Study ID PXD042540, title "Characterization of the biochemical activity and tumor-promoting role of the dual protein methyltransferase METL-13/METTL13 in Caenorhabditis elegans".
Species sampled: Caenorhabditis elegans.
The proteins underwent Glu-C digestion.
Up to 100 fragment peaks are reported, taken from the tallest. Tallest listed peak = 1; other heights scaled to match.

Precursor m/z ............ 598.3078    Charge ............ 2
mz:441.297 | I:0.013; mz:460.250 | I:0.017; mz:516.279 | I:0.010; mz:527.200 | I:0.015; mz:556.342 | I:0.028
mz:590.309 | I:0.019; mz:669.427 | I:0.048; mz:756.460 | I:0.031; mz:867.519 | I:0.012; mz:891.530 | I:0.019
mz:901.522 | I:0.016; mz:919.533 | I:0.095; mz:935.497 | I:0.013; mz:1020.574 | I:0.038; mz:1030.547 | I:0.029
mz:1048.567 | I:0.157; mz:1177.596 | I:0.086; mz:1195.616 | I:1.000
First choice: KKALDISYEE (99%)
PTMs: none
Calculated monoisotopic mass: 1194.6132 Da
Precursor mass error: -10.2 ppm
Backbone bonds with an ion: 5 of 9
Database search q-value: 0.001
Precursor neutral mass: 1194.601 Da
Stretches of unproven order: K1-D5
Ion assignments: 516.279 b(9)-17(2+) | 527.200 y(4) | 556.342 b(5) | 669.427 b(6) | 756.460 b(7) | 891.530 a(8) | 901.522 b(8)-18 | 919.533 b(8) | 1020.574 a(9) | 1030.547 b(9)-18 | 1048.567 b(9) | 1195.616 parent